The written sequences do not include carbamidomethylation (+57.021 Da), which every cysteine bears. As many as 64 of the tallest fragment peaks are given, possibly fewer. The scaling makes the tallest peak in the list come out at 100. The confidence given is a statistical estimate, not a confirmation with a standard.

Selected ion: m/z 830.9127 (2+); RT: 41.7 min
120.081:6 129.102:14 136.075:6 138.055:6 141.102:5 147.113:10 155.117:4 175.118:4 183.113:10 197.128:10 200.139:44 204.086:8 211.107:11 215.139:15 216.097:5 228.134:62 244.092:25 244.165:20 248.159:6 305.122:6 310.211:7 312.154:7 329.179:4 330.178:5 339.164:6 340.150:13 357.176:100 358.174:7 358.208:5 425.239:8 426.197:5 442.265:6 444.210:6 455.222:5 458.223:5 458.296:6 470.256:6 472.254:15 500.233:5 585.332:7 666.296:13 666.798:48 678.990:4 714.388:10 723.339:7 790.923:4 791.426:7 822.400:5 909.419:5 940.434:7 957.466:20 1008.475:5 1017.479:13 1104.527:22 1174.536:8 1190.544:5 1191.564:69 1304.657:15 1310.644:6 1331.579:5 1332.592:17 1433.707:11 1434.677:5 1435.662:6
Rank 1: INEISFQDEINNPK
Probability correct: 0.99
Mods: none
Molecular formula: C72H113N19O26
Share of listed intensity explained: 65%
Bond coverage: 11 of 13
Protein: Large ribosomal subunit protein bL21m (PSYICH_LOCUS1884, A0A9P0G8A8)
Protein positions: 177-190
Organism: Psylliodes chrysocephalus
Order not shown by the fragments: I1-N2, Q7-D8
Peaks accounted for: b3 (357.18) | y10 (1191.56) | b2 (228.13) | a2 (200.14) | internal-NE (244.09) | y9 (1104.53) | y2 (244.17) | y8 (957.47) | y4 (472.25) | y11 (1304.66) | y1-H2O (129.10) | b3-NH3 (340.15) | y12 (1433.71) | b2-NH3 (211.11) | y6 (714.39) | y1 (147.11) | y10-NH3 (1174.54) | y5 (585.33) | y8-NH3 (940.43) | b4 (470.26) | b3-H2O (339.16) | immonium F (120.08) | internal-NEIS (444.21) | a4 (442.27) | y4-NH3 (455.22) | internal-NE-CO (216.10) | y3 (358.21) | prec-NH3++ (822.40) | a3 (329.18)

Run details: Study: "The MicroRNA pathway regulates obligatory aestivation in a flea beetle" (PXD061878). Organism(s): Psylliodes chrysocephalus. Experimental condition: material: whole body, adult females (pool of 4). Proteolysis: trypsin. MS/MS on Q Exactive, fragmentation by HCD.